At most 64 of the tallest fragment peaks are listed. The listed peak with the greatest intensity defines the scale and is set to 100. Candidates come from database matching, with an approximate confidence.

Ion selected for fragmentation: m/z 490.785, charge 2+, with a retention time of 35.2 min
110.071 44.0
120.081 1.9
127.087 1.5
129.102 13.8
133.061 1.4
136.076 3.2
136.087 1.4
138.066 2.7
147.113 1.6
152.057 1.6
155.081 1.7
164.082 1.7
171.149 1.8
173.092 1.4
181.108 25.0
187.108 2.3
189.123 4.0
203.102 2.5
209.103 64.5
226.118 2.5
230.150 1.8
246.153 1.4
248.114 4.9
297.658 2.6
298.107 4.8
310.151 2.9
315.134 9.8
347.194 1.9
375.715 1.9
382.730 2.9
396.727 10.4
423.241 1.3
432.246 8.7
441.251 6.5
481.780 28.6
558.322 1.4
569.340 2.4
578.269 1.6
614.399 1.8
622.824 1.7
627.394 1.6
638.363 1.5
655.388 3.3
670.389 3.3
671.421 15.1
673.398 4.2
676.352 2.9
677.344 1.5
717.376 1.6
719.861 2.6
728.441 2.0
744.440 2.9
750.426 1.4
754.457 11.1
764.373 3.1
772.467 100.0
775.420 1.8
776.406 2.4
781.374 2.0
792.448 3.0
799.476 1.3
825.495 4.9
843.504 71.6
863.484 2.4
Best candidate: HATGARVVAV [confident, 99%]
Mods: none | Chemical formula: C42H73N15O12 | Explained intensity: 78% | Protein: L-xylulose reductase (DCXR, Q7Z4W1) | Organism: Homo sapiens
Matched peaks: 110.071 -> imm. H, 155.081 -> int. AT-H2O, 173.092 -> int. AT, 181.108 -> a2, 189.123 -> y2, 209.103 -> b2, 297.658 -> b6 2+, 310.151 -> b3, 347.194 -> b7 2+, 396.727 -> b8 2+, 423.241 -> b9-H2O 2+, 432.246 -> b9 2+, 481.780 -> precursor-H2O 2+, 614.399 -> y6, 671.421 -> y7, 676.352 -> b7-NH3, 754.457 -> y8-H2O, 772.467 -> y8, 775.420 -> b8-NH3, 792.448 -> b8, 825.495 -> y9-H2O, 843.504 -> y9, 863.484 -> b9

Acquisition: The origin of the sample is Homo sapiens. Sample conditions: extract: HLA-I bound peptides (immunoprecipitation). Sample preparation did not include digestion with a protease. The mass spectrometer used was Orbitrap Fusion Lumos, with HCD as the fragmentation method.